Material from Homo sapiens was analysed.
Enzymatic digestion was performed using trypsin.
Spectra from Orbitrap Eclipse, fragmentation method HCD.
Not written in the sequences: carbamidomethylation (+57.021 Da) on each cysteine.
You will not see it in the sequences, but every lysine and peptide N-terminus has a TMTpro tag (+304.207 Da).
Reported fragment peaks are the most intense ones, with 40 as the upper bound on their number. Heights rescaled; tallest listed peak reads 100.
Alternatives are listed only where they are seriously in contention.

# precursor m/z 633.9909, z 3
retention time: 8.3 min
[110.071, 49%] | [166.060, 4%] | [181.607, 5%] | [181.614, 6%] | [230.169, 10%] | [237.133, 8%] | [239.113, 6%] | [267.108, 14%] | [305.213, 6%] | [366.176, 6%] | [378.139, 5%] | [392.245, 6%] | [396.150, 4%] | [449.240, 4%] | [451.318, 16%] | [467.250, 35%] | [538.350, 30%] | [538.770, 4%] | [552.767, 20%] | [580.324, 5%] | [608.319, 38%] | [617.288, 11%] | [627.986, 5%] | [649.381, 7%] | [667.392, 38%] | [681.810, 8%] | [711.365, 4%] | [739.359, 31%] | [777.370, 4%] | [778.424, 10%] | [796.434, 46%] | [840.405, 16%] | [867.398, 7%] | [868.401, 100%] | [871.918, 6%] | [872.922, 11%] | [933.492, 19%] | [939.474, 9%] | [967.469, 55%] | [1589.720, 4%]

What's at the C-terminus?
Lysine, K.

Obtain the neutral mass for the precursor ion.
Take the m/z, subtract 1.00728, multiply what remains by 3, and you get 1898.951 Da.

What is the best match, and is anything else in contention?
  SSEMEVHEESK - 99%

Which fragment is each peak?
868.401 (b5) | 967.469 (b6) | 110.071 (Imm-H) | 796.434 (y4) | 608.319 (b3) | 667.392 (y3) | 467.250 (y5^2) | 739.359 (b4) | 538.350 (y2) | 552.767 (b7^2) | 933.492 (y5) | 840.405 (a5) | 451.318 (y1) | 267.108 (internal-HE) | 617.288 (b8^2) | 778.424 (y4-18) | 939.474 (a6) | 681.810 (b9^2) | 237.133 (internal-VH) | 649.381 (y3-18) | 239.113 (internal-HE-28) | 392.245 (b1) | 366.176 (internal-EVH) | 305.213 (tag ion) | 580.324 (a3) | 627.986 (precursor-18^3) | 378.139 (internal-HEE-18) | 396.150 (internal-HEE) | 711.365 (a4)

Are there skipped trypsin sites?
Zero.

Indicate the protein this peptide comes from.
Phosphatase and actin regulator 4 (PHACTR4, Q8IZ21), residues 684 to 694.

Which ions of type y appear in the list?
y1, y2, y3, y4 and y5.